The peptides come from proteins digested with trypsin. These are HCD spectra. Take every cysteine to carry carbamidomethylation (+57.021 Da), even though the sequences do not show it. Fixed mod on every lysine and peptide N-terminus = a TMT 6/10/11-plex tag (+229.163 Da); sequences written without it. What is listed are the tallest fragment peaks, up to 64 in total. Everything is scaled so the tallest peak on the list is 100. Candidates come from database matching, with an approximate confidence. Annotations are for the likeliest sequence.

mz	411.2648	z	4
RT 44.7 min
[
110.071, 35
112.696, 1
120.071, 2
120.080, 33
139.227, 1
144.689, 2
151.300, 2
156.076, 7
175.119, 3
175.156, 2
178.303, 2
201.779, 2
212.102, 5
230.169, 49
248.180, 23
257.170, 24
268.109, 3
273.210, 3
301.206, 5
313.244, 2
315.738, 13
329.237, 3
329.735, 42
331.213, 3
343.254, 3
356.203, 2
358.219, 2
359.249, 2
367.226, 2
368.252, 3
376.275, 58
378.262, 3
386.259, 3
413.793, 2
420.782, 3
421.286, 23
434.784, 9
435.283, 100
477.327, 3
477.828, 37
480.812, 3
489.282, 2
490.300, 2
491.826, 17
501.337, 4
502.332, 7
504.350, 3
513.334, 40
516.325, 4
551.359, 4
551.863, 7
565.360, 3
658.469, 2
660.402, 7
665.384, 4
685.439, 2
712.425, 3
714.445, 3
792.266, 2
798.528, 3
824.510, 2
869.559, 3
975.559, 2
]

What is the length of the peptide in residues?
A total of 8 residues.

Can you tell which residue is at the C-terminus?
Lysine, written K.

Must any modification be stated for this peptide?
No, none to report.

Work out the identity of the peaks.
376.275: y1 +K
513.334: y2 +H
257.170: y2^2
660.402: y3 +F
301.206: b1 +A
658.469: b2 +K
329.735: b2^2
378.262: b3^2 +P
869.559: b4 +N
435.283: b4^2
491.826: b5^2 +I
565.360: b6^2 +F
359.249: y1-17
273.210: a1
212.102: internal-PN
110.071: imm(H)
120.080: imm(F)
230.169: cleaved tag

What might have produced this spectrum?
AKPNIFHK - 0.99

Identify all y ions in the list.
y1, y2 and y3.

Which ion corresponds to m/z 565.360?
mz=565.360; ion=b6^2; description=the first 6 residues (AKPNIF), charge 2+